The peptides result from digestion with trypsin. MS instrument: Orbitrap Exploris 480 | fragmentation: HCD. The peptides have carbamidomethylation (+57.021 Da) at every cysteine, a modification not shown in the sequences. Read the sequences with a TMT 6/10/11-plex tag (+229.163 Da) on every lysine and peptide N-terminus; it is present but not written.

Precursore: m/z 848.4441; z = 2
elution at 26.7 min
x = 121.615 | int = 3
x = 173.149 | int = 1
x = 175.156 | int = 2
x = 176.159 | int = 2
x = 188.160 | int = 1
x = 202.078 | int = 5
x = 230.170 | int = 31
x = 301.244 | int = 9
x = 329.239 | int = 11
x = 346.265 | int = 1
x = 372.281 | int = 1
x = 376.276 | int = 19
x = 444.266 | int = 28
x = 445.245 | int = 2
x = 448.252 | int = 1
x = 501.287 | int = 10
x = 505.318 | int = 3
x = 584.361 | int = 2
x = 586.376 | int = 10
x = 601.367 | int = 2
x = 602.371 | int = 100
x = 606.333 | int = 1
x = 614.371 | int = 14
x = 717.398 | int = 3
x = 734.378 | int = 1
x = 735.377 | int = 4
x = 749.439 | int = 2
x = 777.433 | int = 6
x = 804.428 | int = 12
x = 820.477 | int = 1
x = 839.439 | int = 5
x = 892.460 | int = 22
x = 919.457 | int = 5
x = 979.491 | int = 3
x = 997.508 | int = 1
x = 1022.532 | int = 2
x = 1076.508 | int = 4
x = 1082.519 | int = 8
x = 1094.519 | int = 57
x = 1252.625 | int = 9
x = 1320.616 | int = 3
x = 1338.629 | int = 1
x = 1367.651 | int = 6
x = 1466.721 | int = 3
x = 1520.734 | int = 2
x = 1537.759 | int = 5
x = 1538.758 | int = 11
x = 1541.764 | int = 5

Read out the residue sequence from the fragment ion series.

Precursor: m/z 848.4441; charge: 2+; neutral mass: 1694.874 Da.

y ladder as read from the C-terminus, with water plus a proton (19.018) as the base:
y1 376.276: +357.258 = K(+229.16)
y2 505.318: +129.042 = E
y3 602.371: +97.053 = P
y4 717.398: +115.027 = D
y5 804.428: +87.030 = S
y6 919.457: +115.029 = D
y7 1082.519: +163.062 = Y
y9 1252.625: +170.106 = a gap that could be A + V, or G + L/I
y10 1367.651: +115.026 = D
Spacing between the final y ion and MH+: 328.23 = V with the terminal +229.16

Starting from a proton (1.007), the b series reads from the N-terminus:
b1 329.239: +328.232 = V with the terminal +229.16
b2 444.266: +115.027 = D
b3 501.287: +57.021 = G
b4 614.371: +113.084 = L/I
b5 777.433: +163.062 = Y
b6 892.460: +115.027 = D
b7 979.491: +87.031 = S
b8 1094.519: +115.028 = D
b10 1320.616: +226.097 = a gap that could be E + P
Whole peptide (MH+, less water) minus the last b ion: 357.25 = K(+229.16)

The peptide comes out as VDGIYDSDPEK, calculated mass 1694.877 Da. These steps cannot tell L from I.

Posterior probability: 0.99
Annotated peaks: y_3 (602.371), b_8 (1094.519), cleaved tag (230.170), b_2 (444.266), b_6 (892.460), y_1 (376.276), b_4 (614.371), y_5 (804.428), b_1 (329.239), a_4 (586.376), b_3 (501.287), y_9 (1252.625), a_1 (301.244), y_7 (1082.519), y_10 (1367.651), b_5 (777.433), parent-H2O^2 (839.439), y_6 (919.457), b_8-H2O (1076.508), b_10 (1320.616), b_7 (979.491), y_2 (505.318), y_4 (717.398), y_3-H2O (584.361), a_5 (749.439)